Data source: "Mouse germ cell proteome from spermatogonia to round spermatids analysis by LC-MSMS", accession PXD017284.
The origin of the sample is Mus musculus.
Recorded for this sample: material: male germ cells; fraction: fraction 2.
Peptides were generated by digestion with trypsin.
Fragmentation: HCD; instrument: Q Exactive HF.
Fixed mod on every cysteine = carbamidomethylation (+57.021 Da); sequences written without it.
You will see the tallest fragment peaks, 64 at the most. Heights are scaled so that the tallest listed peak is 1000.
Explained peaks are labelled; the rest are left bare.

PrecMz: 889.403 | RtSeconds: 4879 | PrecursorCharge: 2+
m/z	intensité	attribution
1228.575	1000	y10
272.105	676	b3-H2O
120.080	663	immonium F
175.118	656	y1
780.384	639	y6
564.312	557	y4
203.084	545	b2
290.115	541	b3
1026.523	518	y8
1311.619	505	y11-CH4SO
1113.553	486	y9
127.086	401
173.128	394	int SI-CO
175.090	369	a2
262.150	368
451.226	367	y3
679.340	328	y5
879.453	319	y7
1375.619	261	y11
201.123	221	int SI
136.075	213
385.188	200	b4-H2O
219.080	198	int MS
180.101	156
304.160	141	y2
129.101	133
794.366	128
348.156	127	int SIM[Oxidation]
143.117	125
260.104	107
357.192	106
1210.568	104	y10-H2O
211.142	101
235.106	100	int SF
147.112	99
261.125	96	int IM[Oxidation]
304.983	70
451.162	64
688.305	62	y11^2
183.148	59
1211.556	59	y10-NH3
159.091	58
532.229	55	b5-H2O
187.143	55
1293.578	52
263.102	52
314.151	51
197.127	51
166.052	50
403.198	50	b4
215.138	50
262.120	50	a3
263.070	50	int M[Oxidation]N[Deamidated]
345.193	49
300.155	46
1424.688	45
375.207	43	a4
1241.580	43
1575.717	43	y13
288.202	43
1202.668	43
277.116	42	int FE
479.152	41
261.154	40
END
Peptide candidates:
1) AMSIM[Oxidation]N[Deamidated]SFVTDIFER (0.99)
Mods: oxidation on M5 and deamidation on N6
Chemical formula: C77H120N18O26S2
Explained intensity: 78%
Bonds covered: 13 of 14
Protein's organism: Mus musculus
Stretches of unproven order: A1-M2